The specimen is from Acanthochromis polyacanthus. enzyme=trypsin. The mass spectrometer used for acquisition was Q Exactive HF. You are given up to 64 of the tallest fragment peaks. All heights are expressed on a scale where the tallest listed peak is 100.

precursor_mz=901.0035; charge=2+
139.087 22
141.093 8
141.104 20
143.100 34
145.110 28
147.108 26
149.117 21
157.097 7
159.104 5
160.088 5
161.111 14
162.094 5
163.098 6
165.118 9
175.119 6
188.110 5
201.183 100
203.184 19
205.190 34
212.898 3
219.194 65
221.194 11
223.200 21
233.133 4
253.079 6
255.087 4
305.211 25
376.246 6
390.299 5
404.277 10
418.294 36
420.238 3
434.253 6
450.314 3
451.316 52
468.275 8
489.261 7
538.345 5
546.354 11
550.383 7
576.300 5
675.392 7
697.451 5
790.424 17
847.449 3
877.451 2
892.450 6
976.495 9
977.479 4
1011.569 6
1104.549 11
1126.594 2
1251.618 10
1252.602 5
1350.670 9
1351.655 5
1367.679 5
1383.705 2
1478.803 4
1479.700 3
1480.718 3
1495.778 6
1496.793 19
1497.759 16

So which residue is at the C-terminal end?
Residue: lysine (K).

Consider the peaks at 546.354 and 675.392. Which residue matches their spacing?
The two peaks differ by 129.038; this matches glutamate (E), residue mass 129.043.

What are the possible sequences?
[iTRAQ8plex]-LQEDGEQFVK[iTRAQ8plex] 0.99

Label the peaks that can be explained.
cleaved tag = 305.211; a1 = 390.299; b1 = 418.294; y1 = 451.316; b2 = 546.354; y2 = 550.383; b3 = 675.392; y3 = 697.451; b4 = 790.424; b5 = 847.449; b6 = 976.495; y6 = 1011.569; b7 = 1104.549; y7 = 1126.594; b8 = 1251.618; b9 = 1350.670; y9 = 1383.705

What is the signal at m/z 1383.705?
At m/z 1383.705: y9, corresponding to the last 9 residues (QEDGEQFVK), charge 1+.

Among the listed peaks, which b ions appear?
b1, b2, b3, b4, b5, b6, b7, b8 and b9.